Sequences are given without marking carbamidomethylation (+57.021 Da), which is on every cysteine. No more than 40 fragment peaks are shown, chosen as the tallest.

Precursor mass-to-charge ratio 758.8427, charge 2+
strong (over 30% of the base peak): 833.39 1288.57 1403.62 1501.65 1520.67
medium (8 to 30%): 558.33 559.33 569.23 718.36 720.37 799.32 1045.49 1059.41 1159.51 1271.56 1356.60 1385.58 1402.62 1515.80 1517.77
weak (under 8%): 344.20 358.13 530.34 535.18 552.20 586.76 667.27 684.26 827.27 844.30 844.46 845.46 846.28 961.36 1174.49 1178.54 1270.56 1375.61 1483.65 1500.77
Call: VM(+15.99)IK(+70.04)CDPNDQNP
Posterior probability: 40%
Precursor neutral mass: 1515.671 Da
Matched peaks:
| m/z | ion |
|---|---|
| 833.39 | b6+ |
| 718.36 | b5+ |
| 1159.51 | b9+ |
| 558.33 | b4+ |
| 799.32 | y7+ |
| 569.23 | y5-H2O+ |
| 667.27 | y6-NH3+ |
| 530.34 | a4+ |
| 1270.56 | y10+ |
| 358.13 | internal NDQ |

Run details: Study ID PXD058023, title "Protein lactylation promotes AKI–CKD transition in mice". organism=Mus musculus. Conditions of this sample: material: kidney. Digestion enzyme: trypsin. Recorded on timsTOF Pro. Charge deconvolution was applied to those fragments whose charge was readable.